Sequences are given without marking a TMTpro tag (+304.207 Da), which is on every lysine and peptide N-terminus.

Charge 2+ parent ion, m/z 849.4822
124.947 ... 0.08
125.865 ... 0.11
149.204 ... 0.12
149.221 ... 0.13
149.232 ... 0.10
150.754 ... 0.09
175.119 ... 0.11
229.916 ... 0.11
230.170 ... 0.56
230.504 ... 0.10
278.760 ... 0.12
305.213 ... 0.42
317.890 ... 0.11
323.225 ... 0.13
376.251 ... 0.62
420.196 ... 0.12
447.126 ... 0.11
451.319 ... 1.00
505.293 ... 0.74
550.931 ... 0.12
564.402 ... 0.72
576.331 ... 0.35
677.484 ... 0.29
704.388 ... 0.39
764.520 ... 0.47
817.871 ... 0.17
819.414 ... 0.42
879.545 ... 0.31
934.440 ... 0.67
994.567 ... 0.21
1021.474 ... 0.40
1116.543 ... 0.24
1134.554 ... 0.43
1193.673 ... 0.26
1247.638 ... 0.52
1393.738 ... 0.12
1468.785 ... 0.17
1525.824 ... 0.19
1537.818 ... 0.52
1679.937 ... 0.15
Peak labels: 451.319 y(1)+ | 564.402 y(2)+ | 677.484 y(3)+ | 764.520 y(4)+ | 879.545 y(5)+ | 994.567 y(6)+ | 1193.673 y(8)+ | 376.251 b(1)+ | 505.293 b(2)+ | 576.331 b(3)+ | 704.388 b(4)+ | 819.414 b(5)+ | 934.440 b(6)+ | 1021.474 b(7)+ | 1134.554 b(8)+ | 1247.638 b(9)+ | 1116.543 b(8)-H2O+ | 305.213 intact tag
Best match: AEAQDDSILK
Match confidence: near certain, 99%
Error: +0.3 ppm
Matched intensity: 70%
Backbone bonds with an ion: 9 of 9
Precursor neutral mass: 1696.950 Da

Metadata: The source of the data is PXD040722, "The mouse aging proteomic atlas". The sample analysed here came from Mus musculus. Sample details: strain: C57BL/6J; genotype: wild type; mixed in run: ages 6, 15, 24 and 30 months. Cleavage enzyme: trypsin. Source instrument: Orbitrap Fusion Lumos.